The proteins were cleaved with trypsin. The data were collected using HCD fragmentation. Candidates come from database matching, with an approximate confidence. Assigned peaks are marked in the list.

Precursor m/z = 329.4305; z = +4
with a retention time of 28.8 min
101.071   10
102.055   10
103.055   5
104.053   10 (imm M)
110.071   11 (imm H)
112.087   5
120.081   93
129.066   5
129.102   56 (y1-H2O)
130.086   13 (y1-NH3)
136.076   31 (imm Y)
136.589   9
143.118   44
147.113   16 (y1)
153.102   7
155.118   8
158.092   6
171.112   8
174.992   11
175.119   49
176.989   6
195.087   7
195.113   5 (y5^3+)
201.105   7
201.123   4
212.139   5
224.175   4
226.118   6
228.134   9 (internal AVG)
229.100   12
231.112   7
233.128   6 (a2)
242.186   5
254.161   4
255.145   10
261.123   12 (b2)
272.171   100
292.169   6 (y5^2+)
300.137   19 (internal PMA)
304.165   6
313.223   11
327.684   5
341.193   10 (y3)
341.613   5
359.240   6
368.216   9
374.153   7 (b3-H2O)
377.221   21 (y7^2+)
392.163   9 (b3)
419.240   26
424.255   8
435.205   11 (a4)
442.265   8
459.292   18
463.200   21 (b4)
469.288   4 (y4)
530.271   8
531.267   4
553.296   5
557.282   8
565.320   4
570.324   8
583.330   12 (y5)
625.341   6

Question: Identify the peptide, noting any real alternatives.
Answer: YPMAVGLNKGHK
Reliability: 99%

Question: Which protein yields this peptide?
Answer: Large ribosomal subunit protein eL36 (RPL36, Q9Y3U8), residues 5 to 16.

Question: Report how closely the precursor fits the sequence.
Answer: Against the calculated m/z of 329.4301, the error is +1.1 ppm.

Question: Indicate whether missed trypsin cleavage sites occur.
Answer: 1, namely after K9.

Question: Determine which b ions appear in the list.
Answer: b2, b3 and b4.